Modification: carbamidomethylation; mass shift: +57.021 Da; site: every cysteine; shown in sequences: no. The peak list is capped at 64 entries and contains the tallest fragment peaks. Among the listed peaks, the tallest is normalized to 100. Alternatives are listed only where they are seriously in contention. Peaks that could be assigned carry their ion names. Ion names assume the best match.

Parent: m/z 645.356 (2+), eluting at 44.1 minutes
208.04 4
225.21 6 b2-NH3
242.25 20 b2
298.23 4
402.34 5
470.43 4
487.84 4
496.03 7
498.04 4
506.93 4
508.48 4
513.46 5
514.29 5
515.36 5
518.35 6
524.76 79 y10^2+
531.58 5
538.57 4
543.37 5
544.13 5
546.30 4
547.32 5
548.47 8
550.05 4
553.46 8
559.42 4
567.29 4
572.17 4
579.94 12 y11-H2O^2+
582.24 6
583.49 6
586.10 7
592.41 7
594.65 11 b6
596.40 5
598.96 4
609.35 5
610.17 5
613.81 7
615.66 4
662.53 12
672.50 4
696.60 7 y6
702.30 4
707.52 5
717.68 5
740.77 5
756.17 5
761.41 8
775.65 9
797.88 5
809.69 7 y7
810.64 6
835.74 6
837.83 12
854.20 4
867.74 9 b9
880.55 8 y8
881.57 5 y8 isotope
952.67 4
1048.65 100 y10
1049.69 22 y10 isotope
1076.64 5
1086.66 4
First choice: IQPAALESGYLK
Estimated confidence: 0.99
Also possible: nothing close
Mods: none | Calculated monoisotopic mass: 1288.7027 Da | Cleavages seen: 5 of 11 | Species: Drosophila melanogaster | Order not fixed by the main ion series: I1-Q2, P3-A4, E7-G9, Y10-K12

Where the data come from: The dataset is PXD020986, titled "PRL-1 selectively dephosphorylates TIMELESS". The sample comes from Drosophila melanogaster. The digest was prepared with trypsin. MS/MS on LTQ Orbitrap Elite, fragmentation by CID. Fragment tolerance: 0.5 m/z.